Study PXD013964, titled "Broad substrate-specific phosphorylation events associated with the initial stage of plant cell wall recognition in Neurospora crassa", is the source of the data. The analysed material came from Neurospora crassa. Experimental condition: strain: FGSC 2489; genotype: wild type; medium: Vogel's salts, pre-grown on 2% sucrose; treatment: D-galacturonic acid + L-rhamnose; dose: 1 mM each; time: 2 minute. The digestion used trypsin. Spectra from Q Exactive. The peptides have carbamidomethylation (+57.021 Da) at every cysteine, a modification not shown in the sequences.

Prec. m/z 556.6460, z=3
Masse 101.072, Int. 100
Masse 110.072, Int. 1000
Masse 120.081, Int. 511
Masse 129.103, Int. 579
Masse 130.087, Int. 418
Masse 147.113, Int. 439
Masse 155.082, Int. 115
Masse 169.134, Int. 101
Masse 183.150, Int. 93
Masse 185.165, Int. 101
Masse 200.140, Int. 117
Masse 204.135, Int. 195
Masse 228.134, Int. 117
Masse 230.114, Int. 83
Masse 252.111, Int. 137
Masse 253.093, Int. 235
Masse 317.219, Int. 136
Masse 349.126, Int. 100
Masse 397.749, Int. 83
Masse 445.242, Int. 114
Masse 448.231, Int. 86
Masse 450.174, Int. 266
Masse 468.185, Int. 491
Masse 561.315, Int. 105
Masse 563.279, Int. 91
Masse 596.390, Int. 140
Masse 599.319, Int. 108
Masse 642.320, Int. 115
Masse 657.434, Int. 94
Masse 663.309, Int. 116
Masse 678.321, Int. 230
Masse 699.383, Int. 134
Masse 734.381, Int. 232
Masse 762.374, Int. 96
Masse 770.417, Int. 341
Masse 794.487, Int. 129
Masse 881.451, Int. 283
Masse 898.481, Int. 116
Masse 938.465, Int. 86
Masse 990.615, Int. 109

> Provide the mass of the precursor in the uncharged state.
Subtract 1.00728 from the m/z and multiply the result by 3: 1666.916 Da.

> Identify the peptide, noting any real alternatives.
1. HDNTPLPVHNLIGLK (99%)

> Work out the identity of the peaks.
110.072 immonium H | 129.103 y1-H2O | 130.087 y1-NH3 | 147.113 y1 | 200.140 internal NL-CO | 228.134 internal NL | 252.111 internal HN | 253.093 b2 | 317.219 y3 | 349.126 b3-H2O | 397.749 y7²⁺ | 448.231 internal PVHN | 450.174 b4-H2O | 468.185 b4 | 561.315 internal PVHNL | 563.279 b10²⁺ | 657.434 y6 | 678.321 b6 | 794.487 y7 | 990.615 y9